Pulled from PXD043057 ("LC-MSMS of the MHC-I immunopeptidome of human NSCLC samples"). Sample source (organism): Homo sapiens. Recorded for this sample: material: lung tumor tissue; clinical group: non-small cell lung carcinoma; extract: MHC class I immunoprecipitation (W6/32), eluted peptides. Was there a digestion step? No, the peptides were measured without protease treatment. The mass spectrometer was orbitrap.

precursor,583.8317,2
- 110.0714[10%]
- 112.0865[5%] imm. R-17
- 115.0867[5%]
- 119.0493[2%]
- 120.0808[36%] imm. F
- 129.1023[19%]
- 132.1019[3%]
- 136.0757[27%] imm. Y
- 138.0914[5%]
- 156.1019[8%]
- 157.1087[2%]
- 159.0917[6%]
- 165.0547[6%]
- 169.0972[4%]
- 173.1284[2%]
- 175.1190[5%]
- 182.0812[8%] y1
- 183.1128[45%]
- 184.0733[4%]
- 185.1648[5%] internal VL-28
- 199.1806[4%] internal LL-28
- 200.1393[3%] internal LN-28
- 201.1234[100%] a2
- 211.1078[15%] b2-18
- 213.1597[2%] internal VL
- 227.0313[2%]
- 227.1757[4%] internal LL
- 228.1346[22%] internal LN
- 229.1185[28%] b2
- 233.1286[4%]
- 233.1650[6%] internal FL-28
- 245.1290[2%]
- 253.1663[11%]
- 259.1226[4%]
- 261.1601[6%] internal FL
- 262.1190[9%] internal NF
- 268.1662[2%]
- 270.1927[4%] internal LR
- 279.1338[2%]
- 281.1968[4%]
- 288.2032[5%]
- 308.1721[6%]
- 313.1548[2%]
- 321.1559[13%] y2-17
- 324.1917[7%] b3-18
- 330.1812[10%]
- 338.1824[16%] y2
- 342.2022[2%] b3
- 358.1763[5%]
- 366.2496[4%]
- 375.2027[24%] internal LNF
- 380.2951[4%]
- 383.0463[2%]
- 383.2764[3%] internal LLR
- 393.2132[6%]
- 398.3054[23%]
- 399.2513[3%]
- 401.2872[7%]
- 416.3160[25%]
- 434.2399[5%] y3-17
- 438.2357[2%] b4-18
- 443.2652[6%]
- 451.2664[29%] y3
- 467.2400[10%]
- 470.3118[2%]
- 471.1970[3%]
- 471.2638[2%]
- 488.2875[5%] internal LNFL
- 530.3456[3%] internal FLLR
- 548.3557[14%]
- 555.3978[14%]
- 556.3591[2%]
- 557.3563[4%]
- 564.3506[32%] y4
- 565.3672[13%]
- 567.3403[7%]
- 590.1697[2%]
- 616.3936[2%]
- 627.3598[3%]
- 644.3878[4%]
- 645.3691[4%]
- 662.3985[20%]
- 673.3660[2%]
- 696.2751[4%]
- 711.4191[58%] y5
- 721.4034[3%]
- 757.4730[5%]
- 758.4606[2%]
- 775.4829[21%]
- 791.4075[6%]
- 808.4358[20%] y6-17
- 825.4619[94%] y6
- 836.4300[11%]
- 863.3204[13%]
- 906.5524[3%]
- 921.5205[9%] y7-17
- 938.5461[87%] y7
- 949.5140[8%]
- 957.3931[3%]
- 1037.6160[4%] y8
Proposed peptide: EVLNFLLRY - confident, 99%
Formula: C56H87N13O14
Precursor mass error: -0.6 ppm
Intensity explained: 61%
Backbone bonds with an ion: 8 of 8
From protein: AP-4 complex subunit beta-1 (AP4B1, Q9Y6B7)
Organism: Homo sapiens
Precursor neutral mass: 1165.649 Da
Residues whose order the peaks leave open: none